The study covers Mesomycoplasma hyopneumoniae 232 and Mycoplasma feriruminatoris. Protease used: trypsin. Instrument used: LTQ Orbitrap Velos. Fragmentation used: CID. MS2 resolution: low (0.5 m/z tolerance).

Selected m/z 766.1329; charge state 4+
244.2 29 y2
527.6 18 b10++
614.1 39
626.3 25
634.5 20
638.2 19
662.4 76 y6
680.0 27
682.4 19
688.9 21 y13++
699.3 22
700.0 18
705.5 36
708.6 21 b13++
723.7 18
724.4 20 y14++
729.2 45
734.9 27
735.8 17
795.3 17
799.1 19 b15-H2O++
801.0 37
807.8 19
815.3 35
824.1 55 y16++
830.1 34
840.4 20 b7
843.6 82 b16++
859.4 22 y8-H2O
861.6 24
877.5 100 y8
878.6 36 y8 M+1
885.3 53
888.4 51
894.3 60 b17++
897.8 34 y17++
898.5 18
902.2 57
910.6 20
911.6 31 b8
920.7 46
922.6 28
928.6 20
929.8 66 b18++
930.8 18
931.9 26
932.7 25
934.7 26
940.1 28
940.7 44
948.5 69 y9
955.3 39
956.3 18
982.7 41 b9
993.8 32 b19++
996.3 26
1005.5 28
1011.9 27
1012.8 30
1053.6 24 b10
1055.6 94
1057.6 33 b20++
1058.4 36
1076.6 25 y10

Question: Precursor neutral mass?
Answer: The calculation (m/z − 1.00728) × 4 returns 3060.502 Da.

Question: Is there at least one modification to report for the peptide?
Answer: No reportable modification.

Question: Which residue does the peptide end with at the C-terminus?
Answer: K, that is, lysine.

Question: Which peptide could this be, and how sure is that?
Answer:
1. LKLDQIEAAAQSFAQATAQQANTSESDPK [99%]